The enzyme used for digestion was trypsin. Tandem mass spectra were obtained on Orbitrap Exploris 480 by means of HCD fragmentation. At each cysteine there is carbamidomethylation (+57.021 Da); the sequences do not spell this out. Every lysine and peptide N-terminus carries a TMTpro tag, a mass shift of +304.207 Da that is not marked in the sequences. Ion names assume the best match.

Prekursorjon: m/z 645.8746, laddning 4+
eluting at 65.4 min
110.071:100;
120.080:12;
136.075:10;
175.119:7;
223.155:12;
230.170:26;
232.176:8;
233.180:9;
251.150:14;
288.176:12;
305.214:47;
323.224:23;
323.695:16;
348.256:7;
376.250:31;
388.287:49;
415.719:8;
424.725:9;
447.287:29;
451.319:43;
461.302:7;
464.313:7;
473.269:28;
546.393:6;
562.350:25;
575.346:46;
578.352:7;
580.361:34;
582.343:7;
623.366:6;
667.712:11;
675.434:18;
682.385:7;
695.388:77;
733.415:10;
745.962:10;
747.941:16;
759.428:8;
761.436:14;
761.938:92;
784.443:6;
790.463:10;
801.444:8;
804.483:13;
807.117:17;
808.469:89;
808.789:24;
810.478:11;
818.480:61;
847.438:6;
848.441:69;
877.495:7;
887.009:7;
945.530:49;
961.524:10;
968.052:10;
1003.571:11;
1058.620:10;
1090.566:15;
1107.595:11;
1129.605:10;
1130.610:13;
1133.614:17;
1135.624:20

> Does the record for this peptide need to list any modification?
No modification to report.

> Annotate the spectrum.
451.319 y1 +K, 580.361 y2 +E, 695.388 y3 +D, 808.469 y4 +L, 945.530 y5 +H, 473.269 y5^2, 1058.620 y6 +I, 745.962 y7^2 +K, 810.478 y8^2 +E, 578.352 y9^3 +L, 968.052 y11^2 +SD, 1003.571 y12^2 +A, 376.250 b1 +A, 447.287 b2 +A, 575.346 b3 +Q, 733.415 b5 +AS, 848.441 b6 +D, 961.524 b7 +L, 1090.566 b8 +E, 761.938 b9^2 +K, 818.480 b10^2 +I, 887.009 b11^2 +H, 667.712 b13^3 +LD, 562.350 y2-H2O, 790.463 y4-H2O, 348.256 a1, 223.155 internal IH-CO, 251.150 internal IH, 546.393 internal KI, 675.434 internal LEK, 110.071 imm. H, 305.214 cleaved tag

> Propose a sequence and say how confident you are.
1. AAQASDLEKIHLDEK	0.99